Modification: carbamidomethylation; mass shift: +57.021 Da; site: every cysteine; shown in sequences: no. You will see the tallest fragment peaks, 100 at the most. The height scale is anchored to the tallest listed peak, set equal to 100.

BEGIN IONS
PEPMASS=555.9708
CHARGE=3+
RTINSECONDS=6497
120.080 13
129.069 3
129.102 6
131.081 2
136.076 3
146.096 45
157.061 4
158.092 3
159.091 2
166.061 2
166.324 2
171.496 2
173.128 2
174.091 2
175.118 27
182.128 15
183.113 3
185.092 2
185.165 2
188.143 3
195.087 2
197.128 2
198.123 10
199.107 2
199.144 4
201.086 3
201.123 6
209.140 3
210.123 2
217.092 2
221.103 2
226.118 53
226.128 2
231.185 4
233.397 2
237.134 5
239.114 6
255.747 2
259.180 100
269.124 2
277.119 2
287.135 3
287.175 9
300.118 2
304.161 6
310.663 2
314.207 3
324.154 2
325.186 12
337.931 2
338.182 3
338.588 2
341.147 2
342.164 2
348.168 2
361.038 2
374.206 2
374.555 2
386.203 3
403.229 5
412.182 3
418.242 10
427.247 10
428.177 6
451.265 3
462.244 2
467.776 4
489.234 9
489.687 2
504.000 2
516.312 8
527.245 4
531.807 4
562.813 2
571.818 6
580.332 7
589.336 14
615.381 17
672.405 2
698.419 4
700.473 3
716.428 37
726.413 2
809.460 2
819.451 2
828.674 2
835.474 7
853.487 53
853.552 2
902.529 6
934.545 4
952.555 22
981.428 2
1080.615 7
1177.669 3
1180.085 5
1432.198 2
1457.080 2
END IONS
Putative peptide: (+26.02)-FLSDPQVHTVLVER - strong
PTMs: an acetaldehyde adduct on the N-terminus
Theoretical neutral mass: 1664.8886 Da
Protein's organism: Homo sapiens
Marked peaks:
imm F 120.080
a1 146.096
y1-17 158.092
LS-28 internal 173.128
b1 174.091
y1 175.118
LS-18 internal 183.113
PQ-28 internal 198.123
LS internal 201.123
VH-28 internal 209.140
HT-18 internal 221.103
PQ internal 226.118
VH internal 237.134
HT internal 239.114
a2 259.180
y2-17 287.135
b2 287.175
SDP internal 300.118
y2 304.161
TVL internal 314.207
PQV internal 325.186
VHT internal 338.182
DPQ internal 341.147
b3 374.206
y3-17 386.203
y3 403.229
y7-18(2+) 418.242
y7(2+) 427.247
SDPQ internal 428.177
HTVL internal 451.265
PQVH internal 462.244
y8-18(2+) 467.776
b4 489.234
y4 516.312
y9-18(2+) 531.807
y10-18(2+) 580.332
y10(2+) 589.336
y5 615.381
y6-18 698.419
y6 716.428
y7-18 835.474
y7 853.487
y8-18 934.545
y8 952.555
y9 1080.615
y10 1177.669

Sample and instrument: The biological material was derived from Homo sapiens. Sample conditions: strain: OCI-AML5; material: cells. The protease here was trypsin. Acquisition: HCD on Q Exactive HF.